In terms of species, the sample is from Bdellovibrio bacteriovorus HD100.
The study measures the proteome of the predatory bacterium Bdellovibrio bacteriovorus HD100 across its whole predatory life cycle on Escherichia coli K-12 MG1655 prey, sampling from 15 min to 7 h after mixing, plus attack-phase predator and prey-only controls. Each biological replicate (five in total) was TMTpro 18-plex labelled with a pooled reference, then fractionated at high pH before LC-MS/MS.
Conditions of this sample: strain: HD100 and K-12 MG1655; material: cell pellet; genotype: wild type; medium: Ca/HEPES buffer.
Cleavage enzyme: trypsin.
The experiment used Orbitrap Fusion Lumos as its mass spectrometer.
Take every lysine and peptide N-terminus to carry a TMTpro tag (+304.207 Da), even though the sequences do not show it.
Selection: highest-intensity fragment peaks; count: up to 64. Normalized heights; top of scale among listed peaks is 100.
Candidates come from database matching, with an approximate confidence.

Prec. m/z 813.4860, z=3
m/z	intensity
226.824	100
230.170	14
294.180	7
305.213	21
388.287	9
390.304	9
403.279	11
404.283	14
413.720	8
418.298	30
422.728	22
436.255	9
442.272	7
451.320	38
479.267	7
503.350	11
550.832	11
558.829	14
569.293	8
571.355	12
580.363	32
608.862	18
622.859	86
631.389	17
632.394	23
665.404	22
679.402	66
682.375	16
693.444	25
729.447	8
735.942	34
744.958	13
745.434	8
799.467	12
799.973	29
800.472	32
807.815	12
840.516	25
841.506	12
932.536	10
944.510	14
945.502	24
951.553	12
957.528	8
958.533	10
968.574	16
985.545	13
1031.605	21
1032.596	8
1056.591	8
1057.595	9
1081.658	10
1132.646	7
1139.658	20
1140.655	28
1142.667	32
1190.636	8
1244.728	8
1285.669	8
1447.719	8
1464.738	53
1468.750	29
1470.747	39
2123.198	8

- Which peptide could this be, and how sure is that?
  KYSEQIIQFLEK
Estimated probability: 99%

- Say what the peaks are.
  * 305.213 = whole tag
* 451.320 = y1
* 558.829 = b4(2+)
* 580.363 = y2
* 622.859 = b5(2+)
* 679.402 = b6(2+)
* 693.444 = y3
* 735.942 = b7(2+)
* 799.973 = b8(2+)
* 800.472 = b8(2+) 13C
* 807.815 = parent-17(3+)
* 840.516 = y4
* 951.553 = y5-17
* 968.574 = y5
* 1081.658 = y6